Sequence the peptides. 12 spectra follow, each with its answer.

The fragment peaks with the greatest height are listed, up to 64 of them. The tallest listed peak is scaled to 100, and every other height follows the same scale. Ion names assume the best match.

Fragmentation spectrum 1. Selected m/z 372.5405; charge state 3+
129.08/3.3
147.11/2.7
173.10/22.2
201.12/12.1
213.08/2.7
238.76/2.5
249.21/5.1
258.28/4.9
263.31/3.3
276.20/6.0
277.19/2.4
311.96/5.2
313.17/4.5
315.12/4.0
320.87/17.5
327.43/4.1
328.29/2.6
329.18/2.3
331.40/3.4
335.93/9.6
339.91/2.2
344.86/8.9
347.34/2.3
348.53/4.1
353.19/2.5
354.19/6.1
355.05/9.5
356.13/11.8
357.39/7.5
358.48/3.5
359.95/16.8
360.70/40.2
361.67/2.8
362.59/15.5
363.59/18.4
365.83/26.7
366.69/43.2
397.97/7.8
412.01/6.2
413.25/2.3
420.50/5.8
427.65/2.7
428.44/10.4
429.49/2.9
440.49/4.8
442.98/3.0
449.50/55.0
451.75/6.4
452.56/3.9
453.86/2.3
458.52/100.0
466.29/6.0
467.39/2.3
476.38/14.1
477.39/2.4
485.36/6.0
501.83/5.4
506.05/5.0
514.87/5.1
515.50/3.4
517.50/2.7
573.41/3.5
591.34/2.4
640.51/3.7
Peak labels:
| m/z | ion |
|---|---|
| 147.11 | y1 |
| 276.20 | y2 |
| 476.38 | y4 |
| 591.34 | y5 |
| 344.86 | y6 2+ |
| 458.52 | y8 2+ |
| 201.12 | b2 |
| 428.44 | b4 |
| 640.51 | b6 |
| 320.87 | b6 2+ |
| 335.93 | y6-H2O 2+ |
| 449.50 | y8-H2O 2+ |
| 173.10 | a2 |
| 366.69 | precursor-H2O 3+ |
| 429.49 | b4 13C |
| 477.39 | y4 13C |
ID: SLRAPDTVEK
Est. probability: 0.95
Intensity explained: 51%
Stretches of unproven order: S1-L2, R3-A4, T7-V8

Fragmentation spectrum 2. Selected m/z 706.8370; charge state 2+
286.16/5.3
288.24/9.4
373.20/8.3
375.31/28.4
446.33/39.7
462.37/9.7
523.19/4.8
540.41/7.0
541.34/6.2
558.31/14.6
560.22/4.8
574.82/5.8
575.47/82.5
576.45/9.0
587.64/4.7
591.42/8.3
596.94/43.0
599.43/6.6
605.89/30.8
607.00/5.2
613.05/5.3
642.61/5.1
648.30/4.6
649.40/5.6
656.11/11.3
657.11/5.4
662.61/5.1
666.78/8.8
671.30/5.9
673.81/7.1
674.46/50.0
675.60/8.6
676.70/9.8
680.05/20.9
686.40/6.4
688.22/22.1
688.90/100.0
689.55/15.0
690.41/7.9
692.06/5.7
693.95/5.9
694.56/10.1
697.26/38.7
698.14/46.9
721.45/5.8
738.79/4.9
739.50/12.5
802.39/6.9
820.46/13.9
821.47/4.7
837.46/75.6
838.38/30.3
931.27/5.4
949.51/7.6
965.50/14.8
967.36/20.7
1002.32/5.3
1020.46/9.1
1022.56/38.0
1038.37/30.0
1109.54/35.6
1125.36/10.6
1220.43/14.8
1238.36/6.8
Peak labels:
| m/z | ion |
|---|---|
| 288.24 | y2 |
| 375.31 | y3 |
| 446.33 | y4 |
| 575.47 | y5 |
| 674.46 | y6 |
| 837.46 | y7 |
| 965.50 | y8 |
| 1022.56 | y9 |
| 1109.54 | y10 |
| 605.89 | y11 2+ |
| 649.40 | y12 2+ |
| 967.36 | b9 |
| 1038.37 | b10 |
| 1125.36 | b11 |
| 596.94 | y11-H2O 2+ |
| 286.16 | b3-H2O |
| 373.20 | b4-H2O |
| 949.51 | b9-H2O |
| 1020.46 | b10-H2O |
| 558.31 | y5-NH3 or b6-H2O |
| 820.46 | y7-NH3 or b8-H2O |
| 698.14 | precursor-H2O 2+ |
| 576.45 | y5 13C |
| 675.60 | y6 13C |
ID: DSTSGQYVEASIR
Est. probability: 0.99
Intensity explained: 58%
Stretches of unproven order: I12-R13

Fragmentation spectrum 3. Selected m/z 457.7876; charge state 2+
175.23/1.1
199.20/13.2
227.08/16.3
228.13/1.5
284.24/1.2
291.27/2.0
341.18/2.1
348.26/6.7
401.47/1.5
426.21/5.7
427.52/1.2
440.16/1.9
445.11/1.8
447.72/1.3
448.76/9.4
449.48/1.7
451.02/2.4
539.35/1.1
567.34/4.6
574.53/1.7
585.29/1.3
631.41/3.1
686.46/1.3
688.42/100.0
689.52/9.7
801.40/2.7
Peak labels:
| m/z | ion |
|---|---|
| 291.27 | y3 |
| 348.26 | y4 |
| 631.41 | y7 |
| 688.42 | y8 |
| 801.40 | y9 |
| 227.08 | b2 |
| 341.18 | b4 |
| 567.34 | b6 |
| 199.20 | a2 |
| 426.21 | a5 |
| 448.76 | precursor-H2O 2+ |
| 689.52 | y8 13C |
ID: LLGGILGSGK
Est. probability: 0.99
Intensity explained: 89%
Stretches of unproven order: S8-K10

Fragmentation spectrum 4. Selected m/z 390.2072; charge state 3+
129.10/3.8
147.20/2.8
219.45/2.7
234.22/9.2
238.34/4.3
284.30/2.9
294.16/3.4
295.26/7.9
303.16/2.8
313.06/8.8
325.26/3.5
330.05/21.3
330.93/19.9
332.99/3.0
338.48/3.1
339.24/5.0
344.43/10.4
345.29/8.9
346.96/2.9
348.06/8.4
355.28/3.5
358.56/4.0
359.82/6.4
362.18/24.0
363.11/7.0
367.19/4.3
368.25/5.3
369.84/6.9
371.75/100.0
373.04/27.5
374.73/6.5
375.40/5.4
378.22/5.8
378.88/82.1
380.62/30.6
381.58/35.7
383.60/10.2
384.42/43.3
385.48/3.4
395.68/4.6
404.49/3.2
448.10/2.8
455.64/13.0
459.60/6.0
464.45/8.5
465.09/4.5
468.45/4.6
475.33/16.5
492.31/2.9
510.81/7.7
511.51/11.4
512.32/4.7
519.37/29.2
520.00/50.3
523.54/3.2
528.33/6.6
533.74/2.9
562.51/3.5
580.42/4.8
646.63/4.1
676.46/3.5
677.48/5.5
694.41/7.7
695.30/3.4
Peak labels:
| m/z | ion |
|---|---|
| 147.20 | y1 |
| 234.22 | y2 |
| 362.18 | y3 |
| 475.33 | y4 |
| 464.45 | y9 2+ |
| 580.42 | b6 |
| 694.41 | b7 |
| 348.06 | b7 2+ |
| 519.37 | y10-H2O 2+ |
| 384.42 | precursor-H2O 3+ |
| 363.11 | y3 13C |
| 695.30 | b7 13C |
ID: LQHSGGNIQSK
Est. probability: 0.99
Intensity explained: 22%
Stretches of unproven order: L1-Q2, H3-G6

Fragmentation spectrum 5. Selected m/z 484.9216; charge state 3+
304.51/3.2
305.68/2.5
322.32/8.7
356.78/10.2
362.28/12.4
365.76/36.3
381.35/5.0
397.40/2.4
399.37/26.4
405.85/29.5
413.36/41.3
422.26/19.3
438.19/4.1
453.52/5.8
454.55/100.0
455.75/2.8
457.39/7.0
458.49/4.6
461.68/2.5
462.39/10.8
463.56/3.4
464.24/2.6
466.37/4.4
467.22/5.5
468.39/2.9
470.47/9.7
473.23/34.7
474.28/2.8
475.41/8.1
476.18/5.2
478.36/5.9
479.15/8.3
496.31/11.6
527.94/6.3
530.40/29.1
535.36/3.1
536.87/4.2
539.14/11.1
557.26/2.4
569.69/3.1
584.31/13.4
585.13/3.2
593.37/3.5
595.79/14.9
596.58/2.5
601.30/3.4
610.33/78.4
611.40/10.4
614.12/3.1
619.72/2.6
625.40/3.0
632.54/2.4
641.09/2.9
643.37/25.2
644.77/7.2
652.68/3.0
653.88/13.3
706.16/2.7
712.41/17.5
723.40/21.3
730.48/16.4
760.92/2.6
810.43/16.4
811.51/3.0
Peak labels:
| m/z | ion |
|---|---|
| 496.31 | y4 |
| 610.33 | y5 |
| 723.40 | y6 |
| 362.28 | y6 2+ |
| 810.43 | y7 |
| 405.85 | y7 2+ |
| 462.39 | y8 2+ |
| 530.40 | b4 |
| 643.37 | b5 |
| 322.32 | b5 2+ |
| 730.48 | b6 |
| 365.76 | b6 2+ |
| 422.26 | b7 2+ |
| 536.87 | b9 2+ |
| 653.88 | b11 2+ |
| 625.40 | b5-H2O |
| 712.41 | b6-H2O |
| 356.78 | b6-H2O 2+ |
| 413.36 | b7-H2O 2+ |
| 470.47 | b8-H2O 2+ |
| 611.40 | y5 13C |
| 811.51 | y7 13C |
ID: RFPELSLNDFSK
Est. probability: 0.99
Intensity explained: 55%
Stretches of unproven order: R1-E4, F10-S11

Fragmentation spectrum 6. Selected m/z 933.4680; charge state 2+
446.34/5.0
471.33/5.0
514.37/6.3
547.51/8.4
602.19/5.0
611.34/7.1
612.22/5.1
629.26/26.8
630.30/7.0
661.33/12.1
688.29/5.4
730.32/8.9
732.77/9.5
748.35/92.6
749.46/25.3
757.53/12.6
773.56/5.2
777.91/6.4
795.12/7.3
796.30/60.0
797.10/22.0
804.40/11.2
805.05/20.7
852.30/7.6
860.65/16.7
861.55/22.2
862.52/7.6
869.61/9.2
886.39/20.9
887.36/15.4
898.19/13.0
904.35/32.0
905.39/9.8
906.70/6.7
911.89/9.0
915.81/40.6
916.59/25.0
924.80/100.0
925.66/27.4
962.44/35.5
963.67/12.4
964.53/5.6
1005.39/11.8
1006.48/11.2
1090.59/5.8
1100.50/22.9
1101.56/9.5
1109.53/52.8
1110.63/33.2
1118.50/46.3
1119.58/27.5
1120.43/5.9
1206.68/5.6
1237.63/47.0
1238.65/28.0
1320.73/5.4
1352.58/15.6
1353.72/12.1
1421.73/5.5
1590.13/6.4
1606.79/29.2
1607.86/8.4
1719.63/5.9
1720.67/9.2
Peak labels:
| m/z | ion |
|---|---|
| 446.34 | y4 |
| 661.33 | y6 |
| 748.35 | y7 |
| 861.55 | y8 |
| 962.44 | y9 |
| 1109.53 | y10 |
| 1237.63 | y11 |
| 1352.58 | y12 |
| 805.05 | y14 2+ |
| 869.61 | y15 2+ |
| 898.19 | y16 2+ |
| 514.37 | b5 |
| 629.26 | b6 |
| 904.35 | b8 |
| 1005.39 | b9 |
| 1118.50 | b10 |
| 1606.79 | b15 |
| 1719.63 | b16 |
| 730.32 | y7-H2O |
| 611.34 | b6-H2O |
| 886.39 | b8-H2O |
| 1100.50 | b10-H2O |
| 1090.59 | a10 |
| 860.65 | b16 2+ or y15-H2O 2+ |
| 924.80 | precursor-H2O 2+ |
| 630.30 | b6 13C |
| 749.46 | y7 13C |
| 862.52 | y8 13C |
| 905.39 | b8 13C |
| 1101.56 | b10-H2O 13C |
| 1110.63 | y10 13C |
| 1119.58 | b10 13C |
| 1238.65 | y11 13C |
| 1353.72 | y12 13C |
| 1607.86 | b15 13C |
ID: AGEQQDKFTISNTGELK
Est. probability: 0.99
Intensity explained: 70%
Stretches of unproven order: N12-T13, G14-E15

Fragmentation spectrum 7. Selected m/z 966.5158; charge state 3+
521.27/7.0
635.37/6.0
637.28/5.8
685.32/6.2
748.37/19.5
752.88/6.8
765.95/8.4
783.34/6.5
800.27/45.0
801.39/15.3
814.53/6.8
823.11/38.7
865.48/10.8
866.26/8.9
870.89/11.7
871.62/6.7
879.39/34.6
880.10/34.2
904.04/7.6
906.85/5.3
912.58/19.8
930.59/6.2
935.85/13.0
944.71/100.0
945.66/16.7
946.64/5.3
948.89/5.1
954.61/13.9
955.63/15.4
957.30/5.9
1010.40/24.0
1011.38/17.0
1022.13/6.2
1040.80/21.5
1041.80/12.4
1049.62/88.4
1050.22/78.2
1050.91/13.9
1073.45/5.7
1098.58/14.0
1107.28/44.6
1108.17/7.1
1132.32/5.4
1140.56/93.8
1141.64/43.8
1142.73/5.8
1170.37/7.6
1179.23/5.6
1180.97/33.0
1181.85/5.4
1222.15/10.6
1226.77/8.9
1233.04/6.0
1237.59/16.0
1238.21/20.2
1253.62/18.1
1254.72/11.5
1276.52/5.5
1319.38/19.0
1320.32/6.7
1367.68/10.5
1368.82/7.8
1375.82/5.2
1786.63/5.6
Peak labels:
| m/z | ion |
|---|---|
| 930.59 | y9 |
| 1140.56 | y11 |
| 1253.62 | y12 |
| 752.88 | y14 2+ |
| 944.71 | y18 2+ |
| 1049.62 | y20 2+ |
| 1180.97 | y22 2+ |
| 1237.59 | y23 2+ |
| 1319.38 | y24 2+ |
| 685.32 | b5 |
| 800.27 | b6 |
| 1010.40 | b8 |
| 765.95 | b13 2+ |
| 823.11 | b14 2+ |
| 879.39 | b15 2+ |
| 1226.77 | b22 2+ |
| 870.89 | b15-NH3 2+ or b15-H2O 2+ |
| 912.58 | y9-H2O or y25 3+ |
| 935.85 | y18-H2O 2+ or y18-NH3 2+ |
| 1098.58 | y21-NH3 2+ or y21-H2O 2+ |
| 1107.28 | y21 2+ or b9 |
| 1367.68 | y13 or y25 2+ |
| 801.39 | b6 13C |
| 1011.38 | b8 13C |
| 1141.64 | y11 13C |
| 1254.72 | y12 13C |
ID: YPYNFDPIPANTHNLPLNSGLLVLSK
Est. probability: 0.99
Intensity explained: 64%
Stretches of unproven order: Y1-P2, P7-I8, P9-T12, P16-L17, N18-L22, V23-K26

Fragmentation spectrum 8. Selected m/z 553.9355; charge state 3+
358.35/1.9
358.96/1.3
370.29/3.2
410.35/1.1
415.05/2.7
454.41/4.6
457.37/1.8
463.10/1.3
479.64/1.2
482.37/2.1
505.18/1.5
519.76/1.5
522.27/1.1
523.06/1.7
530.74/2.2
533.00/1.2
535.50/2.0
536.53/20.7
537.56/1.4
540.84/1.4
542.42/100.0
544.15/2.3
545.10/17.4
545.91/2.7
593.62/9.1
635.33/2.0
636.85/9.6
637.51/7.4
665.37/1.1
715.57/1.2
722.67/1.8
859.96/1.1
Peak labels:
| m/z | ion |
|---|---|
| 415.05 | y8 2+ |
| 536.53 | y10 2+ |
| 593.62 | y11 2+ |
| 636.85 | y12 2+ |
| 370.29 | b4-H2O |
ID: ESGNSNNELPAGTNKK
Est. probability: 0.90
Intensity explained: 21%
Stretches of unproven order: E1-N4, N7-E8, L9-K16

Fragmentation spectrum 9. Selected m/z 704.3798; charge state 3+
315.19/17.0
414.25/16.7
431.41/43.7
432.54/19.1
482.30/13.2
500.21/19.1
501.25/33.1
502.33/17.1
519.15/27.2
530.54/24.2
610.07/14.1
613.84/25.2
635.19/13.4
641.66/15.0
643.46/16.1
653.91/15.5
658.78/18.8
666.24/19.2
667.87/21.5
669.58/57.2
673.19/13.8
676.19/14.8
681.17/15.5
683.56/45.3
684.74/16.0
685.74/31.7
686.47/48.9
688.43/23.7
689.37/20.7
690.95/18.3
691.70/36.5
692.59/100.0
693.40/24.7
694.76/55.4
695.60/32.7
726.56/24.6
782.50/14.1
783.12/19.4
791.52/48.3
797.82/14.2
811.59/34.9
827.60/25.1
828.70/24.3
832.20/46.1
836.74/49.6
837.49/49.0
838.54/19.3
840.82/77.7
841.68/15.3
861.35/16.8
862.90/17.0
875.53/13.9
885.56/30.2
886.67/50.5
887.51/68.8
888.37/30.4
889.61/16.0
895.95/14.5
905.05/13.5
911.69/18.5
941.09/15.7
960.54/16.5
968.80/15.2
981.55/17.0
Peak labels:
| m/z | ion |
|---|---|
| 431.41 | y3 |
| 530.54 | y4 |
| 643.46 | y5 |
| 885.56 | y7 |
| 726.56 | b6 |
| 827.60 | b7 |
| 791.52 | b14 2+ |
| 905.05 | b16 2+ |
| 832.20 | b15-H2O 2+ |
ID: QQLQEVTATNINQLVQQR
Est. probability: 0.90
Intensity explained: 15%
Stretches of unproven order: Q1-V6, A8-I11, N12-Q13, Q17-R18

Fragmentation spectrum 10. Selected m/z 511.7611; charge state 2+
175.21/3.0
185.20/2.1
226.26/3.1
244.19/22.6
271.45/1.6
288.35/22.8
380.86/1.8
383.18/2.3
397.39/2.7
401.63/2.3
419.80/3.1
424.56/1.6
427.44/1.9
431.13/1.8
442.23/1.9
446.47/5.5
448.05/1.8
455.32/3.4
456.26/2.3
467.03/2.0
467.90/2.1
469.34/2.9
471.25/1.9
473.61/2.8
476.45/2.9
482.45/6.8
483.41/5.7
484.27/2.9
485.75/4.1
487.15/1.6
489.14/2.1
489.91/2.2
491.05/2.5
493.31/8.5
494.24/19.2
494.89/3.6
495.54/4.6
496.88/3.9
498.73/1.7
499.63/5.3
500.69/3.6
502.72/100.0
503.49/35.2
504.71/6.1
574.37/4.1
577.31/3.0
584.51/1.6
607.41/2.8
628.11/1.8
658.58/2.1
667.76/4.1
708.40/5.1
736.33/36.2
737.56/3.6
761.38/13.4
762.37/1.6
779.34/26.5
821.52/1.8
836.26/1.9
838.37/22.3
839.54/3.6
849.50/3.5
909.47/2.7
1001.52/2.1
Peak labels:
| m/z | ion |
|---|---|
| 244.19 | y2 |
| 574.37 | y5 |
| 838.37 | y7 |
| 419.80 | y7 2+ |
| 909.47 | y8 |
| 455.32 | y8 2+ |
| 185.20 | b2 |
| 577.31 | b5 |
| 779.34 | b7 |
| 226.26 | y2-H2O |
| 761.38 | b7-H2O |
| 502.72 | precursor-H2O 2+ |
| 839.54 | y7 13C |
ID: IATYQSDPK
Est. probability: 0.99
Intensity explained: 45%
Stretches of unproven order: T3-Y4, S6-D7, P8-K9

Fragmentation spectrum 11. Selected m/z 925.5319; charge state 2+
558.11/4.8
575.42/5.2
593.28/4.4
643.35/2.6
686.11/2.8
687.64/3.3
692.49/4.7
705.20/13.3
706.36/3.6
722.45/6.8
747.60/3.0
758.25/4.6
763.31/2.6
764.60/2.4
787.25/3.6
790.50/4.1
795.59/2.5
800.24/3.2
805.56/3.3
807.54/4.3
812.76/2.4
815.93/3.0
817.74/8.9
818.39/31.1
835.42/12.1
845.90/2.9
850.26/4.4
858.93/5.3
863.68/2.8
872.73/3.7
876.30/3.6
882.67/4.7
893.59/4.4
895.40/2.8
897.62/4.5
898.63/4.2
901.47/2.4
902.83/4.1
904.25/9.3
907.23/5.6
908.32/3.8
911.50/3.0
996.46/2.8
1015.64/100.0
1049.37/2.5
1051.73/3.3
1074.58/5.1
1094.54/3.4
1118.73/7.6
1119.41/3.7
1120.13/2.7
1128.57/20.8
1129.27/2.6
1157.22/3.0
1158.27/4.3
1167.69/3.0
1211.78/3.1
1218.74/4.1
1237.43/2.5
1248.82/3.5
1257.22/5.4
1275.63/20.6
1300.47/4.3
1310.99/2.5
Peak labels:
| m/z | ion |
|---|---|
| 593.28 | y5 |
| 692.49 | y6 |
| 805.56 | y7 |
| 1015.64 | y9 |
| 1128.57 | y10 |
| 1275.63 | y11 |
| 722.45 | b6 |
| 835.42 | b7 |
| 705.20 | b6-NH3 |
| 818.39 | b7-NH3 |
| 807.54 | a7 |
| 706.36 | b6-NH3 13C |
ID: FIANEFIPIIVADFLK
Est. probability: 0.90
Intensity explained: 53%
Stretches of unproven order: F1-E5, P8-I9, A12-K16

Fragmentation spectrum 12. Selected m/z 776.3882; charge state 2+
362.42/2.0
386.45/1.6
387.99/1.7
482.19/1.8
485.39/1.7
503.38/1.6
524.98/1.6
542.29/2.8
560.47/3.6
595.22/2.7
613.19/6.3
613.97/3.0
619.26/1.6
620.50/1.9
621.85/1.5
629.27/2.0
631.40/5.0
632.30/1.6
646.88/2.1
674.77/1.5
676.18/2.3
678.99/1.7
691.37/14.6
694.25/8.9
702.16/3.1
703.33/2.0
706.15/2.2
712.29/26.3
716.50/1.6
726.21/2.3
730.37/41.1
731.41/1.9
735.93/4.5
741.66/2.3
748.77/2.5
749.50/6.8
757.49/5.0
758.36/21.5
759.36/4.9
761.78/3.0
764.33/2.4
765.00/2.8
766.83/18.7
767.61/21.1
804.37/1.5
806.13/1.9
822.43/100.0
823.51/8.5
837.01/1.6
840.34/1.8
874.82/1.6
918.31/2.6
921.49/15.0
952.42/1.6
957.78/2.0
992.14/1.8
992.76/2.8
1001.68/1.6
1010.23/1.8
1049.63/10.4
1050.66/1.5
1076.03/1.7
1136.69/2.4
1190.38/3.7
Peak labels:
| m/z | ion |
|---|---|
| 822.43 | y7 |
| 921.49 | y8 |
| 1049.63 | y10 |
| 1136.69 | y11 |
| 691.37 | y14 2+ |
| 631.40 | b8 |
| 730.37 | b9 |
| 542.29 | b7-H2O |
| 712.29 | b9-H2O |
| 767.61 | precursor-H2O 2+ |
| 632.30 | b8 13C |
| 731.41 | b9 13C |
| 823.51 | y7 13C |
| 1050.66 | y10 13C |
ID: AVTGSSGAVPSEFSQK
Est. probability: 0.90
Intensity explained: 60%
Stretches of unproven order: A1-V2, T3-S5, G7-A8, P10-K16

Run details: Organisms in this study: Bathymodiolus thermophilus and Bathymodiolus azoricus. Digest: trypsin. Fragment masses are of low resolution, good to about 0.5 m/z.